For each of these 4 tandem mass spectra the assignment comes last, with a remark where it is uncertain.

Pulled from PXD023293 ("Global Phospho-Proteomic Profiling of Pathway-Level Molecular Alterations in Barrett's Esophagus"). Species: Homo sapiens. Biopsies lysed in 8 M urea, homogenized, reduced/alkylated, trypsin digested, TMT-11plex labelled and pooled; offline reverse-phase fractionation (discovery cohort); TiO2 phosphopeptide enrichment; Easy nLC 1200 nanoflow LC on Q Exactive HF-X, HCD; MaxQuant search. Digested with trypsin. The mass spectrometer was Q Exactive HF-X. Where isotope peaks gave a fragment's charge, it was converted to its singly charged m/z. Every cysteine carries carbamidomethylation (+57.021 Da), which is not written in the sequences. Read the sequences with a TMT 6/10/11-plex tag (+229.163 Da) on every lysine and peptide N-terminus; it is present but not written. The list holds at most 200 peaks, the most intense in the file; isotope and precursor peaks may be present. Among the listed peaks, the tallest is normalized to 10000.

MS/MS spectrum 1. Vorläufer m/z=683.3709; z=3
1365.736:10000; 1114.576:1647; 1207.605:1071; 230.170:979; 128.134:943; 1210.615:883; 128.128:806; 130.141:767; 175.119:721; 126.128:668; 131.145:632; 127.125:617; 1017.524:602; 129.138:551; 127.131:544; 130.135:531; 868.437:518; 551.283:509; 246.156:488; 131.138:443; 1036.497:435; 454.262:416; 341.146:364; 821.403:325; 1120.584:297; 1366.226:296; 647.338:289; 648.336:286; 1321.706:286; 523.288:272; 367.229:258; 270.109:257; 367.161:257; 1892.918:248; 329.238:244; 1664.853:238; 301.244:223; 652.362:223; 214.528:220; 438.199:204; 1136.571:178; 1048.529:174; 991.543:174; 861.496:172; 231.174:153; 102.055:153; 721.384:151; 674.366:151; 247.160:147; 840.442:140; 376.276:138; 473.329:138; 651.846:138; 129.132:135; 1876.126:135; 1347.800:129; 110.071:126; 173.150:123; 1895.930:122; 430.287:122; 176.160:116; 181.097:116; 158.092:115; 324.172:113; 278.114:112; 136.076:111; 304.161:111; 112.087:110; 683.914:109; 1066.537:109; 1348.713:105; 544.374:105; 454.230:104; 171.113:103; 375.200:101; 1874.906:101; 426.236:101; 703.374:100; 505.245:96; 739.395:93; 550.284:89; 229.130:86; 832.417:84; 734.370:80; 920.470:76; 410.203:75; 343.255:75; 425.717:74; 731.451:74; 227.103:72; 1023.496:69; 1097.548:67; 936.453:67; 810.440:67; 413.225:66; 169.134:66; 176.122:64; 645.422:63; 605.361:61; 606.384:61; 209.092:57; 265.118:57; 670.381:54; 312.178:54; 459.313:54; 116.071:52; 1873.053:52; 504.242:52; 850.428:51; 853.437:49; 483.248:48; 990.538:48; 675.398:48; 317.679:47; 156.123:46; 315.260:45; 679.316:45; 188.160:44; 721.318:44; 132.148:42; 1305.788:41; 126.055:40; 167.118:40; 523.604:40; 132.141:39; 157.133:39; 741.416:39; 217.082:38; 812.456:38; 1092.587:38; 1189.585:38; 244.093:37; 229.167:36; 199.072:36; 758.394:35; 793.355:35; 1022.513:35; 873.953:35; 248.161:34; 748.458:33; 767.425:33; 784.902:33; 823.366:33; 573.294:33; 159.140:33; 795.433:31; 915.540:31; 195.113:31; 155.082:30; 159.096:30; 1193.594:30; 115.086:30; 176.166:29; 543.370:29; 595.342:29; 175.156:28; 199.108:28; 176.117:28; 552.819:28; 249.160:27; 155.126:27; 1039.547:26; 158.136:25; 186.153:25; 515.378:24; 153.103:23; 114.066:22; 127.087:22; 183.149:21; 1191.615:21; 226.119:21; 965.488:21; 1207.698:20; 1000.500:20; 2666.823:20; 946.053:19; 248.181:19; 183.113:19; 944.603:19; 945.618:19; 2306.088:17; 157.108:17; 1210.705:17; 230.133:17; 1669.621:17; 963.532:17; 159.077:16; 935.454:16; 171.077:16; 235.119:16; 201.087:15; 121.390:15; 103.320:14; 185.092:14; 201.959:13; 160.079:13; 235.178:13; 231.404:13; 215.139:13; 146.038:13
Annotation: no assignments
Possible sequences: unknown

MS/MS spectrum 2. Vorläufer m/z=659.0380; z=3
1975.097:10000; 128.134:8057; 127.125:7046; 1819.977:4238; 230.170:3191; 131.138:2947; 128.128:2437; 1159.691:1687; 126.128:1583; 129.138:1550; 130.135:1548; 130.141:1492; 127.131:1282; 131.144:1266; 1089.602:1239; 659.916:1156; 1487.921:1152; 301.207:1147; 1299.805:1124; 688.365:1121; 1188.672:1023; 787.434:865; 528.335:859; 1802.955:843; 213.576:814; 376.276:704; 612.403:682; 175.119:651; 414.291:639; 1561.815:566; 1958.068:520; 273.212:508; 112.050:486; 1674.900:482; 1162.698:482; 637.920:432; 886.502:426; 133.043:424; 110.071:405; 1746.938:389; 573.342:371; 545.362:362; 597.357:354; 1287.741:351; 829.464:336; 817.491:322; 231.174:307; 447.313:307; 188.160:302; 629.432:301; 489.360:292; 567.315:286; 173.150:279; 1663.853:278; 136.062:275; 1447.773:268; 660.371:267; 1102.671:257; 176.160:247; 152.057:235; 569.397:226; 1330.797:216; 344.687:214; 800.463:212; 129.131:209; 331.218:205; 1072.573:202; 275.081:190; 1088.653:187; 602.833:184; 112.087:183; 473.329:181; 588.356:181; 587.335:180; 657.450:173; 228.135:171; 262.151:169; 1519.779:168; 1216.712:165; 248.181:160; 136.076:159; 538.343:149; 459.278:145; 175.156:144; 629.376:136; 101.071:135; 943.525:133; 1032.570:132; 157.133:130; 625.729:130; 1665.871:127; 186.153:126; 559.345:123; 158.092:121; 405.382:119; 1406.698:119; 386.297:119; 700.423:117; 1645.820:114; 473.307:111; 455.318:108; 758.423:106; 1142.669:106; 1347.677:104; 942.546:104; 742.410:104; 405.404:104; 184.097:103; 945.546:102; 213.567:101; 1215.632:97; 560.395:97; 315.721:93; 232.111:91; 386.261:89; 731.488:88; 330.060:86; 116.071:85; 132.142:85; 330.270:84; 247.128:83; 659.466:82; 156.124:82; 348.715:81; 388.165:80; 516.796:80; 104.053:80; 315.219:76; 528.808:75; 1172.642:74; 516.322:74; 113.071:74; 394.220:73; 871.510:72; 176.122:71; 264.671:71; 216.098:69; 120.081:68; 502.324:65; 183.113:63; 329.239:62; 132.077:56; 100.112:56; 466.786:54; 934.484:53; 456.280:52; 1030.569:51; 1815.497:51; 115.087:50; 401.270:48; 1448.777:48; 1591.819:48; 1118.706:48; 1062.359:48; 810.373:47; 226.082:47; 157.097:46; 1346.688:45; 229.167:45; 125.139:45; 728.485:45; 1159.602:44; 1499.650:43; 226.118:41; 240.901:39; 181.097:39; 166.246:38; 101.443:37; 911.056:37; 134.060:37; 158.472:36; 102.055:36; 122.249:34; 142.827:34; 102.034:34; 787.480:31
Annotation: no assignments
Possible sequences: no confident match

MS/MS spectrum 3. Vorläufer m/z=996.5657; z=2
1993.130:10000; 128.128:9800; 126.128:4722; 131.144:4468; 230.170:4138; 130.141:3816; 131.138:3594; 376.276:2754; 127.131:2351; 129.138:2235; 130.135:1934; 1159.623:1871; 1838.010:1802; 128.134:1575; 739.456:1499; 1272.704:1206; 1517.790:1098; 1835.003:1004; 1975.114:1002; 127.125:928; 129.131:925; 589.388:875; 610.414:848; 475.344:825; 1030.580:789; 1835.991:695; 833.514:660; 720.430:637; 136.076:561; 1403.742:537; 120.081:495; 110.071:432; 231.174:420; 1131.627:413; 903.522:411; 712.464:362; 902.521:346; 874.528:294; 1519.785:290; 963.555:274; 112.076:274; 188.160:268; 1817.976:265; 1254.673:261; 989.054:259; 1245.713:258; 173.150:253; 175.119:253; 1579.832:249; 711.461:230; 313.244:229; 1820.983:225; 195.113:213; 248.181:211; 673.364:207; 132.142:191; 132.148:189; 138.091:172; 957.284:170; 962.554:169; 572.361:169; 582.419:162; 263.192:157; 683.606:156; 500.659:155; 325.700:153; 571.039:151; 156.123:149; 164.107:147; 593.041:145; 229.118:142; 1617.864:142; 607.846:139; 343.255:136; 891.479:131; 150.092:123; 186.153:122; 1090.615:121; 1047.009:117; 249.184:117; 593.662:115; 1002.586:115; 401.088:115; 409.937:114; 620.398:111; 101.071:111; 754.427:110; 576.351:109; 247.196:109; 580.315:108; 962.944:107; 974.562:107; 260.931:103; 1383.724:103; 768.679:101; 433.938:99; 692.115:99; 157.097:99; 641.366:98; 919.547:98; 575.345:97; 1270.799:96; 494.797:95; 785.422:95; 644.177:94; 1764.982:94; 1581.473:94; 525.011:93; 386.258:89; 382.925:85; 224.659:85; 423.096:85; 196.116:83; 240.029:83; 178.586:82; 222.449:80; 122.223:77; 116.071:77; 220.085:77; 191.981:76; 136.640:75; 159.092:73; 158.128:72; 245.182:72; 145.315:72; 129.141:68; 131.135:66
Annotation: no assignments
Possible sequences: none found

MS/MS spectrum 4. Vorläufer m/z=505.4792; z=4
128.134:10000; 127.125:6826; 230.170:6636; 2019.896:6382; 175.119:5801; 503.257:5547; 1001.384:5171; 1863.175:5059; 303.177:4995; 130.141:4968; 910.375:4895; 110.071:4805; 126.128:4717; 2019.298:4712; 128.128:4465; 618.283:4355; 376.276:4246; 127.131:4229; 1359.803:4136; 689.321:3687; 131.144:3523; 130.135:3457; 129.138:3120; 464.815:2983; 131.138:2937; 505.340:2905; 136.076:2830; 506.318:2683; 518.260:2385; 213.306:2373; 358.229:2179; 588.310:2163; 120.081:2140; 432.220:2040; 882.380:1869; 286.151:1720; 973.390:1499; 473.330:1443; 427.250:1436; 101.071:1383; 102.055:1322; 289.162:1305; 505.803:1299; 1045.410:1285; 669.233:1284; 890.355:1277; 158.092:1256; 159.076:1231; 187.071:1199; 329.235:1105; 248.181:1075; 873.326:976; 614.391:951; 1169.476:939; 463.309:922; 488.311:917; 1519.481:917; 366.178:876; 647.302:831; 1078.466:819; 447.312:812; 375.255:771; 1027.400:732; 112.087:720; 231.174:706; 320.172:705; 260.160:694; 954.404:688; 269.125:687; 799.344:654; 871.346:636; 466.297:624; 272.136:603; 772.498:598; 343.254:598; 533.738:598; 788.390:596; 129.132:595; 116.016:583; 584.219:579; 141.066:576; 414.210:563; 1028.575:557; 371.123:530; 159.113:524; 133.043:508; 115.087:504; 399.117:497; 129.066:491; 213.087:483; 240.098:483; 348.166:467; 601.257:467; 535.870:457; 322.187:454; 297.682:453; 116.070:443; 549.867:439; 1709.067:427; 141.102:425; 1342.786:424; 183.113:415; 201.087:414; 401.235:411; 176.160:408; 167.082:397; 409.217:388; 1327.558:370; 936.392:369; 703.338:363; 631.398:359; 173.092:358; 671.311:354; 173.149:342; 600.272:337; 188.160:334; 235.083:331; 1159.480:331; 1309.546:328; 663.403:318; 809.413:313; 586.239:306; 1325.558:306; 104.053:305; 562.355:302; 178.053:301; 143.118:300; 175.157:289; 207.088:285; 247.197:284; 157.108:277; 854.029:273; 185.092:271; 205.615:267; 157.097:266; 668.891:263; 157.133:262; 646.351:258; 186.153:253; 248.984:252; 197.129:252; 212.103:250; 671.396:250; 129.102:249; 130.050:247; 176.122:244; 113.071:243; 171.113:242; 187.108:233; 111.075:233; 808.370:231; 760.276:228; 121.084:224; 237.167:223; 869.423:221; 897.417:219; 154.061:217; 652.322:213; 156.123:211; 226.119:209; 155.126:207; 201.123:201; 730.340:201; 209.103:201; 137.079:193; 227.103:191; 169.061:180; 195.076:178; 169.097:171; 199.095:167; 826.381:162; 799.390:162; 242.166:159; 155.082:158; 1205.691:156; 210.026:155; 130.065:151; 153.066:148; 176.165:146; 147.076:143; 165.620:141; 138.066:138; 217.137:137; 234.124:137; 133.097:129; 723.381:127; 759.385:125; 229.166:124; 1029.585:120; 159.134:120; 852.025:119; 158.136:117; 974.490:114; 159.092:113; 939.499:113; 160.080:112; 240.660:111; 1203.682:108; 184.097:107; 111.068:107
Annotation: no assignments
Possible sequences: unassigned